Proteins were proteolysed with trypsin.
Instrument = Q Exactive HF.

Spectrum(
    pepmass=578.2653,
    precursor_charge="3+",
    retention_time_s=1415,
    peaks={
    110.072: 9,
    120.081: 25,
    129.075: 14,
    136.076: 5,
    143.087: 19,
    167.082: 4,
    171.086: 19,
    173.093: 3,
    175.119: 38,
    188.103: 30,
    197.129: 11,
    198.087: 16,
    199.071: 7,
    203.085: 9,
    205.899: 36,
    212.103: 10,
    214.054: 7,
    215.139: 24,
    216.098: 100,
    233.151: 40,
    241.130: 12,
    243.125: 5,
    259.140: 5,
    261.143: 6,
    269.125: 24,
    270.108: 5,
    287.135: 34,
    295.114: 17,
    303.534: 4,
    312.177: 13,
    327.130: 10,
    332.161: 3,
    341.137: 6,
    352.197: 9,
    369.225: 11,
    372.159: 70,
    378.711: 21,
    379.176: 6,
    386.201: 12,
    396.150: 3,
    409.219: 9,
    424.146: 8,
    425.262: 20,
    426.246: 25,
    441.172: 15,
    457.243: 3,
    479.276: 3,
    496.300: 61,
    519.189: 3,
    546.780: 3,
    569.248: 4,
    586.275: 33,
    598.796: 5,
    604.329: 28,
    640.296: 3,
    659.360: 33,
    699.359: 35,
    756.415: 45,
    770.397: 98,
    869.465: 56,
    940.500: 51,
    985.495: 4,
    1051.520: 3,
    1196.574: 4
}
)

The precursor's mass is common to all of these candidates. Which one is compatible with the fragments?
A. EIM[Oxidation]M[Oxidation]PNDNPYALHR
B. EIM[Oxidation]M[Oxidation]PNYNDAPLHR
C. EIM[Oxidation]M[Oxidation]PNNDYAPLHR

Result: A, EIM[Oxidation]M[Oxidation]PNDNPYALHR.

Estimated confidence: very high
Peak identities: imm H at 110.07, imm Y at 136.08, y1+ at 175.12, a2+ at 215.14, y2+ at 312.18, internal PND at 327.13, internal PYA at 332.16, b3-H2O+ at 372.16, y6++ at 378.71, y3+ at 425.26, internal PNDN at 441.17, y4-NH3+ at 479.28, y4+ at 496.30, b4-H2O+ at 519.19, y10++ at 598.80, y5+ at 659.36, y6+ at 756.42, y8+ at 985.50, y10+ at 1196.57